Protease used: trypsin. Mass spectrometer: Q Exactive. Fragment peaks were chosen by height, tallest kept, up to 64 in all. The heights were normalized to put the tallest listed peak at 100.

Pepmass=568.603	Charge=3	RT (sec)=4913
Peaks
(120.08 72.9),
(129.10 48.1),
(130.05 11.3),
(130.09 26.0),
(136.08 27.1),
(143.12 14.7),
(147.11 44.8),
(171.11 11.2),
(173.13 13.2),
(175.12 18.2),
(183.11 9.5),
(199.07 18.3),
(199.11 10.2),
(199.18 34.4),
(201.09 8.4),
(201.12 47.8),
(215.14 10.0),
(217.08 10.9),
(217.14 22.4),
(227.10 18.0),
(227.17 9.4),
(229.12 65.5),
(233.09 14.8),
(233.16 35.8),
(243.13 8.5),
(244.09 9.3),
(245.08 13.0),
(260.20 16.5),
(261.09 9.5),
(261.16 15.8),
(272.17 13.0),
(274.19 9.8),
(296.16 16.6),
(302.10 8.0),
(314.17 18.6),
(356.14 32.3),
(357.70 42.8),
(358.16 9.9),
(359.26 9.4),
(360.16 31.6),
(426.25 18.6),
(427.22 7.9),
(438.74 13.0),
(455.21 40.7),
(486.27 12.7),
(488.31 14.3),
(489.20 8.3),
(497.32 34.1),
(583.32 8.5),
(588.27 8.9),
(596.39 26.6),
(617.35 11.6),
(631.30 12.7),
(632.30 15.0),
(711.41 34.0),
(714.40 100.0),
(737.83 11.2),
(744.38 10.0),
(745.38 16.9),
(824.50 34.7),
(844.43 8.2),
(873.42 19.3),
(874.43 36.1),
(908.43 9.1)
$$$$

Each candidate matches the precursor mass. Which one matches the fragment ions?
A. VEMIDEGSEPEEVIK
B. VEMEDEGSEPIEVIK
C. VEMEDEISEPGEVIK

A, namely VEMIDEGSEPEEVIK. b and y ions with a match: 10 for A, 8 for B and 8 for C.

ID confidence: 0.90
Peak identities: [(129.10, "y1-H2O"), (130.09, "y1-NH3"), (147.11, "y1"), (201.12, "a2"), (229.12, "b2"), (260.20, "y2"), (302.10, "int DEG"), (356.14, "int EPE"), (357.70, "y6(2+)"), (358.16, "int IDE"), (359.26, "y3"), (360.16, "b3"), (455.21, "int PEEV"), (488.31, "y4"), (489.20, "int EMID"), (588.27, "b5"), (617.35, "y5"), (714.40, "y6")]